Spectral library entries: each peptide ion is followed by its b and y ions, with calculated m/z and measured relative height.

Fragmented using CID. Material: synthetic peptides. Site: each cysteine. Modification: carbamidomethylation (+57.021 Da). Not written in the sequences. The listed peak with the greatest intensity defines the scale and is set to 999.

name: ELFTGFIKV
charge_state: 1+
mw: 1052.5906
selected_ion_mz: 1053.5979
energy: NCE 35
mzs: [359.265,390.202,491.250,506.334,548.271,563.355,664.403,695.340,808.424,811.471,924.555,936.519]
intensities: [33,48,28,44,158,94,166,393,349,153,96,999]
annotation: ["y3","b3","b4","y4","b5","y5","y6","b6","b7","y7","y8","b8"]

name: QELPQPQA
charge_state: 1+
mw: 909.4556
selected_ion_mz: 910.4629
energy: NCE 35
mzs: [258.108,315.166,371.193,443.225,468.245,540.278,596.304,653.362,693.357,782.404,821.415]
intensities: [3,493,63,12,20,999,270,174,19,5,143]
annotation: ["b2","y3","b3","y4","b4","y5","b5","y6","b6","y7","b7"]

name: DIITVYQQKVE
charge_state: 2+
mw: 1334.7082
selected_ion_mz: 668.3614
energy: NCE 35
mzs: [229.118,247.129,316.174,342.202,375.224,397.706,443.250,447.240,497.764,503.282,542.318,545.301,554.306,594.835,610.848,631.341,705.382,794.404,833.440,893.473,961.499,994.520,1089.594,1107.604,1188.662]
intensities: [58,104,3,96,94,3,63,1,8,68,179,987,130,999,8,98,154,433,74,76,187,167,519,28,328]
annotation: ["b2","y2","y5++","b3","y3","y6++","b4","y7++","y8++","y4","b5","b9++","y9++","b10++","y10++","y5","b6","y6","b7","y7","b8","y8","b9","y9","b10"]

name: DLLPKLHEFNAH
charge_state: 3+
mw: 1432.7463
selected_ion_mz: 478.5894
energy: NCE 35
mzs: [156.077,171.082,227.114,229.118,284.179,309.138,341.157,342.202,409.250,434.209,439.255,488.225,498.257,546.783,547.306,567.350,603.325,604.327,617.268,639.846,659.867,680.434,754.327,817.493,867.411,946.536,995.506,1092.558,1093.604,1318.727]
intensities: [90,3,32,258,13,8,22,82,62,90,32,41,37,999,890,24,453,550,96,51,30,20,31,9,38,1,2,1,1,1]
annotation: ["y1","y3++","y2","b2","b5++","y5++","y3","b3","b7++","y7++","b4","y4","y8++","y9++","b9++","b5","y10++","b10++","y5","b11++","y11++","b6","y6","b7","y7","b8","y8","y9","b9","y11"]